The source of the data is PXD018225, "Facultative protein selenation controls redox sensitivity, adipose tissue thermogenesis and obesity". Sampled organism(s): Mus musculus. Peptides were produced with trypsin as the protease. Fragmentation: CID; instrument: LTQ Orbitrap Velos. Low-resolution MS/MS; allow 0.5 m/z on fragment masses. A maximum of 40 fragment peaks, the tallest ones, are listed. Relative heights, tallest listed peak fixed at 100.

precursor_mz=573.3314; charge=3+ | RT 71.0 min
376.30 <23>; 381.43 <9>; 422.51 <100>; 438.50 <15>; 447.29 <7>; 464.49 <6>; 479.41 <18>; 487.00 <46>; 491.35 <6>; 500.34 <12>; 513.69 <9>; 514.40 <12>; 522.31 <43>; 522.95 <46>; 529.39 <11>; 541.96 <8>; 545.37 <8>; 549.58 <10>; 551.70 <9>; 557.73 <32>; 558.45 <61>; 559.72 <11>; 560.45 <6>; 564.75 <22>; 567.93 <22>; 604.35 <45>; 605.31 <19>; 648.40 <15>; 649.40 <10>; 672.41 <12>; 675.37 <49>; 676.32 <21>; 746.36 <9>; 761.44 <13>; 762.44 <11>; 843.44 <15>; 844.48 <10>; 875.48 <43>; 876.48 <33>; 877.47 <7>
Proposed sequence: (tmt)-ATVFLNPAAC(nem)K(tmt)
How sure: near certain, 99%
Lower-ranked matches: none found
Modified residues: a TMT 6/10/11-plex tag on the N-terminus, N-ethylmaleimide on C10 and a TMT 6/10/11-plex tag on K11 | Molecular formula: C73[13C]8H130N16[15N]2O20S | Explained intensity: 61% | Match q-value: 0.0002 | Taxon: Mus musculus | Order not shown by the fragments: A1-F4
Peaks accounted for: 422.51 is y5²⁺ | 675.37 is y3 | 487.00 is b7²⁺ | 604.35 is y2 | 875.48 is b6 | 522.31 is b8²⁺ | 557.73 is b9²⁺ | 376.30 is y1 | 676.32 is y3+i | 605.31 is y2+i | 479.41 is y6²⁺ | 438.50 is b6²⁺ | 843.44 is y5 | 648.40 is b4 | 761.44 is b5 | 844.48 is y5+i | 381.43 is b5²⁺ | 746.36 is y4